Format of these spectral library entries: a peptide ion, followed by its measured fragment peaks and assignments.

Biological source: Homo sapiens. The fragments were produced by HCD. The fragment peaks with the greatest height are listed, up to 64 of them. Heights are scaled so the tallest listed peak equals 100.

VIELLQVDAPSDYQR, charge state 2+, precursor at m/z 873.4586
110.071 10
120.081 27
129.102 18
130.050 7
130.086 9
136.076 22 imm. Y
175.119 25 y1
185.165 65 a2
197.129 9
200.139 29 int. QV-CO
201.124 8
213.160 49 b2
215.103 6 int. VD
215.139 19 int. IE-CO
221.128 11
227.175 9 int. LL
228.134 16 int. QV
242.150 15 int. LQ
243.134 35 int. IE
249.124 7
257.125 9
261.157 6
311.172 14
329.182 14
342.202 88 b3
355.235 6 int. LLQ
356.218 23 int. IEL
427.291 15 a4
442.276 11
455.285 37 b4
466.241 37 y3
469.300 6 int. IELL
487.093 6
568.369 12 b5
642.113 6
713.267 8
748.326 10 y6-NH3
765.352 56 y6
834.355 9
836.389 100 y7
897.888 7
951.415 75 y8
990.541 14
1001.078 7
1050.487 58 y9
1092.451 8
1122.468 13
1142.236 6
1160.527 12 y10-H2O
1161.499 18
1178.543 70 y10
1203.546 10
1210.179 6
1233.449 7
1256.573 8
1269.549 22
1270.537 9
1288.681 7
1291.626 53 y11
1316.657 9
1392.528 7
1404.690 16
1533.718 11
1603.895 6
Estimated probability: 0.99

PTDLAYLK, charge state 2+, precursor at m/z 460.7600
116.071 3
126.092 3
129.103 25 y1-H2O
130.087 26 y1-NH3
136.076 19 imm. Y
147.113 41 y1
153.103 2
171.113 52 a2
181.098 5 b2-H2O
185.129 2 int. LA
199.108 24 b2
201.124 5 int. DL-CO
207.113 3 int. AY-CO
217.083 4 int. TD
229.119 10 int. DL
235.109 7 int. AY
242.187 6 y2-H2O
249.161 5 int. YL-CO
260.198 34 y2
277.156 3 int. YL
296.125 13 b3-H2O
300.156 32 int. DLA
303.171 3
312.156 3 int. TDL-H2O
314.135 38 b3
330.167 15 int. TDL
340.151 3
348.193 13 int. LAY
373.209 3
383.194 6
385.172 3
399.225 9 a4
401.204 21 int. TDLA
411.188 7
423.261 30 y3
427.220 13 b4
435.225 4
448.209 2
451.184 3
452.254 2
463.220 16 int. DLAY
469.267 2
470.263 7 a5
480.246 4 b5-H2O
494.299 22 y4
498.257 26 b5
519.247 4
536.273 6
546.258 7
564.268 16
576.305 4
607.383 32 y5
616.302 3
633.327 8 a6
643.309 3 b6-H2O
649.357 2
659.342 4
661.321 13 b6
677.353 5
722.410 60 y6
746.409 3
805.448 6 y7-H2O
823.458 100 y7
833.442 9
Estimated probability: 0.99